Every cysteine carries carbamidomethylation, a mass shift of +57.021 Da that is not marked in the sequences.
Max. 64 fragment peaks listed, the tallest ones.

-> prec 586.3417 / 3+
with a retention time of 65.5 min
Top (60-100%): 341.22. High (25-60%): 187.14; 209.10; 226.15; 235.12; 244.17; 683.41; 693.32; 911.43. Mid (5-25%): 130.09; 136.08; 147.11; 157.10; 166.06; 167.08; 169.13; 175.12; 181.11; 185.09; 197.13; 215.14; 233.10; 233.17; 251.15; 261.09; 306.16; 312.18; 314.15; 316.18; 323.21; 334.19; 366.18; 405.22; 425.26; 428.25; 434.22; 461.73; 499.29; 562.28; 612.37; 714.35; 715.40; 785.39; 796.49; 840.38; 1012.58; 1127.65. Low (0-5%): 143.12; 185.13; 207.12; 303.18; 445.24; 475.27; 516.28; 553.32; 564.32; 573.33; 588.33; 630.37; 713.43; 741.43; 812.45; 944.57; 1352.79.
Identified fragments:
m/z 130.09: y1-NH3
m/z 147.11: y1
m/z 169.13: a2
m/z 197.13: b2
m/z 226.15: y2-H2O
m/z 244.17: y2
m/z 306.16: PHA internal
m/z 316.18: b3-H2O
m/z 323.21: y3-H2O
m/z 334.19: b3
m/z 341.22: y3
m/z 405.22: b4
m/z 428.25: y4
m/z 445.24: PSFL internal
m/z 499.29: y5
m/z 516.28: PSFLA internal
m/z 553.32: y16+++
m/z 564.32: y11++
m/z 573.33: b11++
m/z 612.37: y6
m/z 630.37: b6
m/z 683.41: y7
m/z 796.49: y8
m/z 1012.58: y10-H2O
m/z 1127.65: y11
m/z 1352.79: y13
Candidate: VPHAPKPSFLAIASPPK
Reliability: 0.99
Competing matches: n/a
Elemental formula: C84H133N21O20; Error: -0.2 ppm; Matched intensity: 45%; Backbone bonds with an ion: 13 of 16; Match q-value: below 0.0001; From protein: Fruit protein pKIWI502 family (KK1_007795, A0A151U738); Protein's organism: Cajanus cajan; Precursor neutral mass: 1756.003 Da

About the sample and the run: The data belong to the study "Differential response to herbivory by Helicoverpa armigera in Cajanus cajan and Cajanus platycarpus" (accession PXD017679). The sample is from Cajanus cajan. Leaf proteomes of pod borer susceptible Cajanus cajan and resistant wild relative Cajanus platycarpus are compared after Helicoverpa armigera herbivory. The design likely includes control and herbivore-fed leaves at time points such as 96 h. Recorded for this sample: material: leaf. Digest: trypsin. The instrument in this experiment was Q Exactive HF.